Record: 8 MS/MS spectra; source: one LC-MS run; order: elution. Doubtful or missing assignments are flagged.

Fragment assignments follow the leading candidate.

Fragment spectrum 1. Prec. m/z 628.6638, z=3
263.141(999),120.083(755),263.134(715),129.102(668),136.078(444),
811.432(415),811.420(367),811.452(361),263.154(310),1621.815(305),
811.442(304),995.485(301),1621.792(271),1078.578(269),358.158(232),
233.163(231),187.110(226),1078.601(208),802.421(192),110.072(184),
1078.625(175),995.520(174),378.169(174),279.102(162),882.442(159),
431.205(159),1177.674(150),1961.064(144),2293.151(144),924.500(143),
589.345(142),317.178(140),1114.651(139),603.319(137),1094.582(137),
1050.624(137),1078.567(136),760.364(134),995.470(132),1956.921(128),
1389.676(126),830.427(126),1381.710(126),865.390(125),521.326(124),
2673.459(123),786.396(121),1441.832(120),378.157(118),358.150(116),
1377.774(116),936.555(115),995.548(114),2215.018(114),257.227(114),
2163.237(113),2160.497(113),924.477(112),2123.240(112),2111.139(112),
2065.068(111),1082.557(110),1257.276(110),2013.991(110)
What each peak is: 120.083: imm F, 136.078: imm Y, 263.141: y2, 358.158: int. IED, 378.169: y3, 589.345: b10(2+), 802.421: b14-18(2+), 811.432: b14(2+), 1078.601: b9, 1177.674: b10, 1377.774: b12
Rank 1: KSFIKDYPVVSIEDPF 0.90

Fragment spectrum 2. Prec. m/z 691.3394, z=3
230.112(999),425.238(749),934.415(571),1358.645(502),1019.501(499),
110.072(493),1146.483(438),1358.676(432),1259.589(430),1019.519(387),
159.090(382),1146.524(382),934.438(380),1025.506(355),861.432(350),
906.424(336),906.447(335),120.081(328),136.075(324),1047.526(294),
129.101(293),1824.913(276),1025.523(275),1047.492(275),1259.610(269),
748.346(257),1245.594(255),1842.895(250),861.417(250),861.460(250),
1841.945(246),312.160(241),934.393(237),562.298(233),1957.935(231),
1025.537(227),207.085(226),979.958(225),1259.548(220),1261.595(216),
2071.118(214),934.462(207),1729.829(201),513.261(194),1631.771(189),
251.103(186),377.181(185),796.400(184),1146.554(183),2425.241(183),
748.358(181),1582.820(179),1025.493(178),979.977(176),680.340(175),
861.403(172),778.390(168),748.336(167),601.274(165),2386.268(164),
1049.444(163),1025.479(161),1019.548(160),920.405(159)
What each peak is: 110.072: imm H, 120.081: imm F, 136.075: imm Y, 159.090: imm W, 230.112: y2, 312.160: int. PDV, 377.181: y3, 425.238: int. PDVI, 513.261: y9(2+), 562.298: int. PDVIH, 601.274: y5, 680.340: b6-18, 748.346: int. PEMRAY, 796.400: y7-17, 861.432: b7, 979.958: y16(2+), 1019.519: a8, 1025.506: y9, 1047.492: b8, 1259.589: b10, 1358.645: b11, 1824.913: b15-18, 1842.895: b15
Rank 1: LPEMRAYWPDVIHSFPN 0.98

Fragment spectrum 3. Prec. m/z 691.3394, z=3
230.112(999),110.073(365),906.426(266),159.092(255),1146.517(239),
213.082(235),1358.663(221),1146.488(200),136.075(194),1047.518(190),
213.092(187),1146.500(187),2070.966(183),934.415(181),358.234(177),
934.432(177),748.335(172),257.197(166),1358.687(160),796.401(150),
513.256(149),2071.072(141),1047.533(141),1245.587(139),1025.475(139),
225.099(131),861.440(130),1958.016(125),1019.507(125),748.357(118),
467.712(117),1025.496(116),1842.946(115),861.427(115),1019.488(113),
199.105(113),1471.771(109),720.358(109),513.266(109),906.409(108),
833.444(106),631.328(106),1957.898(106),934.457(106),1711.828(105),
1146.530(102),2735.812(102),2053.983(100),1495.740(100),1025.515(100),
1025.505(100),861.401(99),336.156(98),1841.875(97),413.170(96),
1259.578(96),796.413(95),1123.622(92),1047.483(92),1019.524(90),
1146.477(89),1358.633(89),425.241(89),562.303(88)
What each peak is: 110.073: imm H, 136.075: imm Y, 159.092: imm W, 213.082: y2-17, 230.112: y2, 425.241: int. PDVI, 513.256: y9(2+), 562.303: int. PDVIH, 748.335: int. PEMRAY, 796.401: y7-17, 833.444: a7, 861.427: b7, 1019.507: a8, 1025.505: y9, 1047.518: b8, 1259.578: b10, 1358.663: b11, 1471.771: b12, 1842.946: b15
Rank 1: LPEMRAYWPDVIHSFPN 0.90

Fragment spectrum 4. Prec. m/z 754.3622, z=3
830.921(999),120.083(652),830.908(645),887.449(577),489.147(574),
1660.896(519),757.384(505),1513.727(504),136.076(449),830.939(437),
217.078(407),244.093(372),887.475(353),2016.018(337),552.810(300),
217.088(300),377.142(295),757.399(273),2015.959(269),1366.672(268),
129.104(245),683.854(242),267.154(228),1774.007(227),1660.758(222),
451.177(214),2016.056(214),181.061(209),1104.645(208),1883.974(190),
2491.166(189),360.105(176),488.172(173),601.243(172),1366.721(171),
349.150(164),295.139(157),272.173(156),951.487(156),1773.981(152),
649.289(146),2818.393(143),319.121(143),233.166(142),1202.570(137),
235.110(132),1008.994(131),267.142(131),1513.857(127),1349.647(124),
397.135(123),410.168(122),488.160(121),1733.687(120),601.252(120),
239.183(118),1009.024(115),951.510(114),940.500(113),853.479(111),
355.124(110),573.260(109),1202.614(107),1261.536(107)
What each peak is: 120.083: imm F, 217.078: a2, 272.173: y2, 360.105: b3, 410.168: int. FFD, 488.160: b4, 552.810: y9(2+), 601.243: b5, 683.854: y11(2+), 757.384: y12(2+), 830.921: y13(2+), 853.479: y7-17, 887.449: y14(2+), 940.500: y8-17, 951.487: y15(2+), 1008.994: y16(2+), 1202.570: y10-17, 1349.647: y11-17, 1366.672: y11, 1513.727: y12, 1660.758: y13, 1883.974: y15-18
Rank 1: DEDQLFFFDFSQNTRVPR 0.90

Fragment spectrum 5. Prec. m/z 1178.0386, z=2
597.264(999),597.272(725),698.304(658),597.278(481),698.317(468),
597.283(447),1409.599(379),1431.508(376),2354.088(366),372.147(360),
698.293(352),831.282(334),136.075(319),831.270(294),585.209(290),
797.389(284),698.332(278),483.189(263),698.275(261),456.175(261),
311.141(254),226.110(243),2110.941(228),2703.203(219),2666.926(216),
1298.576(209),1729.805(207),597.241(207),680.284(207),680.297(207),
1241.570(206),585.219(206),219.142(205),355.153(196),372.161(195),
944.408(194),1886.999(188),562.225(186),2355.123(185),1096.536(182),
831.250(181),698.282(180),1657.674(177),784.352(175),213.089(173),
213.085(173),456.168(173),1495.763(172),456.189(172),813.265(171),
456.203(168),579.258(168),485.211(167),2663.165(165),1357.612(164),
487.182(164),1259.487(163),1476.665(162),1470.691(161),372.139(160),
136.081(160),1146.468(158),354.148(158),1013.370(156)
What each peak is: 354.148: y3-18, 355.153: int. PQE, 372.147: y3, 456.168: int. PDQD, 456.203: int. TPQE, 483.189: y4-17, 579.258: y5-18, 585.209: int. PDQDE, 597.264: y5, 597.283: y10-18(2+), 680.284: b6-18, 680.297: y6-18, 698.304: b6, 797.389: y7, 1096.536: y9, 1259.487: b11, 1298.576: y11, 1657.674: b14
Rank 1: LPDQDEMDLSDWLVTPQESH 0.90

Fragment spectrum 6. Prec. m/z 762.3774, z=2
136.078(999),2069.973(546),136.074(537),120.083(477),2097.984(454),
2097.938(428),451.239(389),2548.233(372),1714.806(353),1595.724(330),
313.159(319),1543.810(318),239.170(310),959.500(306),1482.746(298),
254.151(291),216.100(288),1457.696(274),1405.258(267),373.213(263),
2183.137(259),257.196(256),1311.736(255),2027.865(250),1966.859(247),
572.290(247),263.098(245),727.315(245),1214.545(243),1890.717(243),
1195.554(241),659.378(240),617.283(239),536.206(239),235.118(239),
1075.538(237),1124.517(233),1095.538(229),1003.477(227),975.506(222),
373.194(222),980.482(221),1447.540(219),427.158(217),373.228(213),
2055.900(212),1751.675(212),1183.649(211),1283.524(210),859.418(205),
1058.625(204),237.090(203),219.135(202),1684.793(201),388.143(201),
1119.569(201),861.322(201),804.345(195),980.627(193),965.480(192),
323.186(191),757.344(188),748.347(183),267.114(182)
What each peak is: nothing assigned
Rank 1: unknown

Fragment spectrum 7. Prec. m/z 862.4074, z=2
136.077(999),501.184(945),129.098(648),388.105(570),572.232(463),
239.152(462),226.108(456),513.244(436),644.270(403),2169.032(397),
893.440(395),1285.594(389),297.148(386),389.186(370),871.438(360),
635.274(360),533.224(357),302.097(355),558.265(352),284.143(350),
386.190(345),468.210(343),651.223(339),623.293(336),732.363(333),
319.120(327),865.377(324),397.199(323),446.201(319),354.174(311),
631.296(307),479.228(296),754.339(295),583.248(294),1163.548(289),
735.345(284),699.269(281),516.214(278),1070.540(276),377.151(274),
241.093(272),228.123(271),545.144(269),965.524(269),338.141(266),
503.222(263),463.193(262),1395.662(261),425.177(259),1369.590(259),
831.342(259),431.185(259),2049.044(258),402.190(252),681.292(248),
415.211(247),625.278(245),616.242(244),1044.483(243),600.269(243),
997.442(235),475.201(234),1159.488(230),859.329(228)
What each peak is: 389.186: y4, 446.201: y5, 503.222: y10-17(2+), 533.224: y6, 631.296: b5, 831.342: b7, 893.440: y9, 1044.483: b9
Rank 1: AELMWAEGRFSGGCLP 0.85

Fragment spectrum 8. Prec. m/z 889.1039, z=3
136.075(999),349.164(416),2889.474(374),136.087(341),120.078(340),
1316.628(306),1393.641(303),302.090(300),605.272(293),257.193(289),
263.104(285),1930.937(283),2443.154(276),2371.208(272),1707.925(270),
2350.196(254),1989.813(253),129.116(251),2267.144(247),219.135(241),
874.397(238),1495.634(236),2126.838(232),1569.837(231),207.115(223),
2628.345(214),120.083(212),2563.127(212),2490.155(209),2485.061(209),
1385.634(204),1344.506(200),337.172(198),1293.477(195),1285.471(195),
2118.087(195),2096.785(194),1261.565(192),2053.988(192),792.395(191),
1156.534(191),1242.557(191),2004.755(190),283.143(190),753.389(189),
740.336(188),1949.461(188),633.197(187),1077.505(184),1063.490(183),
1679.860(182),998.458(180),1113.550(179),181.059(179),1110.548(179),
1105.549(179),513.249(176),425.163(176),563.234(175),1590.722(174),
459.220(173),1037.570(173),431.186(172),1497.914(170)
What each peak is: nothing assigned
Rank 1: unknown

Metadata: The sample is from Homo sapiens. Sample conditions: run type: fraction series; strain: IHW09004; material: HLA-homozygous B lymphoblastoid cells; medium: RPMI with 15% fetal bovine serum and sodium pyruvate; extract: HLA-DQ-bound peptides (SPVL3 antibody affinity eluate); fraction: RP-HPLC fraction 25. The experiment did not involve protease digestion of the sample. Source instrument: TripleTOF 5600.